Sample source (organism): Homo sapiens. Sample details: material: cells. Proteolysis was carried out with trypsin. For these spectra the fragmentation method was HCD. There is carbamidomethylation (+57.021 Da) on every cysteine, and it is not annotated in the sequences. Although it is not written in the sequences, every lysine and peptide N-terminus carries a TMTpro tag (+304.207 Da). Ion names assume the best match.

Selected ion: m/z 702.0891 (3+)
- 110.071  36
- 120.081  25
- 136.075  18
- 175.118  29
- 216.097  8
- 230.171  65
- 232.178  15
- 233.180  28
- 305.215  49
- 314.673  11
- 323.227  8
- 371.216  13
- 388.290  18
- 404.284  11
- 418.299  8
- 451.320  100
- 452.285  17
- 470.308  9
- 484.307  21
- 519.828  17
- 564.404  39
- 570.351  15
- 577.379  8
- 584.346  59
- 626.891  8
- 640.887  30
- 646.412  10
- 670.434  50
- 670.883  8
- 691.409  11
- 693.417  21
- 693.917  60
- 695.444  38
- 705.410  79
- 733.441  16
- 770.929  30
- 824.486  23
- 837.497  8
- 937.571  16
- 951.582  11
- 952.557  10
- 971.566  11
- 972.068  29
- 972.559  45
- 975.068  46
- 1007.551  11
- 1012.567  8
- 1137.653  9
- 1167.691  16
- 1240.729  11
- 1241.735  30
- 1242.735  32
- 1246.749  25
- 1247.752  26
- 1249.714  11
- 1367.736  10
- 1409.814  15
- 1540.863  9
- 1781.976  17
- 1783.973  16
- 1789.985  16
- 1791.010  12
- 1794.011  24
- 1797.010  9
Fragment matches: 451.320: y1; 705.410: b7 2+; 584.346: b5 2+; 305.215: intact tag; 564.404: y2; 695.444: y3; 770.929: b8 2+; 640.887: b6 2+; 824.486: y4; 484.307: b3 2+; 519.828: b4 2+; 937.571: y5; 1167.691: b5; 1409.814: b7; 1367.736: y9; 1137.653: y7; 1540.863: b8
Assignment: KTEAELEMLK, 99%
Elemental formula: C75[13C]21H165N15[15N]6O27S; Calculated monoisotopic mass: 2103.2431 Da; Precursor error: +1.1 ppm; Intensity explained: 37%; Stretches of unproven order: T2-E3